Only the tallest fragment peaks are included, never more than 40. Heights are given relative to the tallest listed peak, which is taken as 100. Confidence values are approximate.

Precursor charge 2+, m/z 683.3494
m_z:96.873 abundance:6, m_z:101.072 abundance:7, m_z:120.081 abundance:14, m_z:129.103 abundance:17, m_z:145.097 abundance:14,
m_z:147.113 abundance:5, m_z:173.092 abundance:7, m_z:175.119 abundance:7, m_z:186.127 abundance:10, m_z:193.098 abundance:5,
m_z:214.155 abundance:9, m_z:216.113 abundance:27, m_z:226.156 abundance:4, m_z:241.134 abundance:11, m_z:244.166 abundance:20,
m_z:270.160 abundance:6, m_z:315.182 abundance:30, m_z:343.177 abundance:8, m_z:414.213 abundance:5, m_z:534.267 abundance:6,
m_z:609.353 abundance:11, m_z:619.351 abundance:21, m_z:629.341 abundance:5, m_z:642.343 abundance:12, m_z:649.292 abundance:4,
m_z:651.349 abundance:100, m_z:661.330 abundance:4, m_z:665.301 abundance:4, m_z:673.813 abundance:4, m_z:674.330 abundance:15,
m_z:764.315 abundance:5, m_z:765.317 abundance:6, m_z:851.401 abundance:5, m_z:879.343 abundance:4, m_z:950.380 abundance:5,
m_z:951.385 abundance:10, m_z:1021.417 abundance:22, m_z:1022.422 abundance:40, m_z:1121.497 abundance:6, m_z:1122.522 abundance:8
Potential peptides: {"RIEAM[+15.9949]IGSM[+15.9949]TPK": 0.60, "anything else": 0.40}
Annotated peaks: 129.103 [y(1)-H2O], 147.113 [y(1)], 226.156 [y(2)-H2O], 244.166 [y(2)], 651.349 [precursor-CH4SO^2], 674.330 [precursor-H2O^2], 1122.522 [b(10)]

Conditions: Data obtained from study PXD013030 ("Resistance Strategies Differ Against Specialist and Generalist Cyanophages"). Sample details: organism: Synechococcus; treatment: cyanophage infection. Protein digestion was performed with trypsin. Fragment spectra were generated by HCD and measured on Q Exactive.